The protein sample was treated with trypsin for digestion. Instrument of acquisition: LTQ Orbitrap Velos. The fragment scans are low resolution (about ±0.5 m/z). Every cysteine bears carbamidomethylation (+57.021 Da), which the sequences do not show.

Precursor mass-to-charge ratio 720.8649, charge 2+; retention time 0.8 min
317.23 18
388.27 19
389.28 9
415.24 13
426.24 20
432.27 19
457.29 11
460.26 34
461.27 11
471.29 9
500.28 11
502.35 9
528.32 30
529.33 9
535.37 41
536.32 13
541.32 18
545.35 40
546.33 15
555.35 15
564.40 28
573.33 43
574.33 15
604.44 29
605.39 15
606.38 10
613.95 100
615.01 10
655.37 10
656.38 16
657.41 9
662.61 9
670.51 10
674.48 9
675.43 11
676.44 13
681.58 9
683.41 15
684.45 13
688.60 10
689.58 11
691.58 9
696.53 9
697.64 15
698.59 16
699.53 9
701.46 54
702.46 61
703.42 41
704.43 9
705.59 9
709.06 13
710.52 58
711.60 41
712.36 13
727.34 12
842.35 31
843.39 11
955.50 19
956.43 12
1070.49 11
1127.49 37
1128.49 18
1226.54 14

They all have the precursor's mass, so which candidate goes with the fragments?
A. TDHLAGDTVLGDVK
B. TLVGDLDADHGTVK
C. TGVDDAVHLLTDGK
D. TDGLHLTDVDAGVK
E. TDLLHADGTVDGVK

Option B. The b and y ions that match come to 2 for A, 12 for B, 1 for C, 2 for D and 2 for E.

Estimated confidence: 99%
Assignments: y12++ (613.95), y11+ (1127.49), y8+ (842.35), y11++ (564.40), y9+ (955.50), y11+ 13C (1128.49), y5+ (541.32), y6+ (656.38), y12+ (1226.54), y7+ (727.34), y9+ 13C (956.43), y8+ 13C (843.39), y10+ (1070.49), y13++ (670.51)